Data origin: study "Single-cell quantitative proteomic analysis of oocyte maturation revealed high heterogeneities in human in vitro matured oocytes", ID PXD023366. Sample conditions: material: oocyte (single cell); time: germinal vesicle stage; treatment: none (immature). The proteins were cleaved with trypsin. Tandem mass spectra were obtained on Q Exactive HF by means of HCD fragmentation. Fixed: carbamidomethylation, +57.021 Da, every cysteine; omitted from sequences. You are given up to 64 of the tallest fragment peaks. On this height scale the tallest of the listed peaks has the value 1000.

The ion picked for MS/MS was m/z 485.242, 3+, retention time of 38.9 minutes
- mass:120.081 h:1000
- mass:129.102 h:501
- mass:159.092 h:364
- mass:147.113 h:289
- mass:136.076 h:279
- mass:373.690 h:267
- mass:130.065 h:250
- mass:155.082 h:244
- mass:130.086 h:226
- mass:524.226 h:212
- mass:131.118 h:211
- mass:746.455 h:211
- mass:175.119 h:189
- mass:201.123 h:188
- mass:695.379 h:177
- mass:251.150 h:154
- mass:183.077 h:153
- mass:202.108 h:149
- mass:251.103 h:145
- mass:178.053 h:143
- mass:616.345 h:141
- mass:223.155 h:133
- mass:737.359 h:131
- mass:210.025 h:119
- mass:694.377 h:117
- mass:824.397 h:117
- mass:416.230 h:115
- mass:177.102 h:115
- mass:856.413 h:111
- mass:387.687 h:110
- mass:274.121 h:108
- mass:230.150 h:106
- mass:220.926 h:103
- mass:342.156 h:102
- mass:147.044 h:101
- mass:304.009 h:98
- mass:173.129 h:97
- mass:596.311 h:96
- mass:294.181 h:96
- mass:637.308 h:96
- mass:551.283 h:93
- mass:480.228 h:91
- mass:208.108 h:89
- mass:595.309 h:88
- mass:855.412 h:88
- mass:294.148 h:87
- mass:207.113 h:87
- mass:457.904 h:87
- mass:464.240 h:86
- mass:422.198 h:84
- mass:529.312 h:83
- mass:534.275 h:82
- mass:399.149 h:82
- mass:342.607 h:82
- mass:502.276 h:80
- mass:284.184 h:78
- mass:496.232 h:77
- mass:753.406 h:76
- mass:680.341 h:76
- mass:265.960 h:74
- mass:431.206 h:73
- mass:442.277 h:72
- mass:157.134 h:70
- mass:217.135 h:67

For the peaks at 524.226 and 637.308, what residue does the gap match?
They sit 113.082 apart, and that matches leucine or isoleucine (L/I) (residue mass 113.084).

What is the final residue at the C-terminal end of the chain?
Lysine, K.

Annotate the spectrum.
[(147.113, "y1 +K"), (294.148, "y2 +M(ox)"), (480.228, "y3 +W"), (680.341, "y5 +SL"), (534.275, "y8 2+ +HIH"), (183.077, "b2 +(pyro)-QA"), (524.226, "b5 +GFH"), (637.308, "b6 +I"), (387.687, "b7 2+ +H"), (431.206, "b8 2+ +S"), (129.102, "y1-H2O"), (130.086, "y1-NH3"), (230.150, "y2-CH4SO"), (416.230, "y3-CH4SO"), (529.312, "y4-CH4SO"), (616.345, "y5-CH4SO"), (753.406, "y6-CH4SO"), (502.276, "y8-CH4SO 2+"), (422.198, "b8-H2O 2+"), (155.082, "a2"), (496.232, "a5"), (342.156, "GFH internal"), (120.081, "immonium F"), (159.092, "immonium W")]

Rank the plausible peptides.
(pyro)-QAGFHIHSLWM(ox)K (prob. 0.99)

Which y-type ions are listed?
y1, y2, y3, y5 and y8.

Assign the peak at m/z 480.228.
Identity of m/z 480.228: y3 - the last 3 residues (WMK), charge 1+.

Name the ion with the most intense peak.
m/z 120.081 is assigned as immonium F, that is, the immonium ion of phenylalanine.

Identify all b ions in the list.
b2, b5, b6, b7 and b8.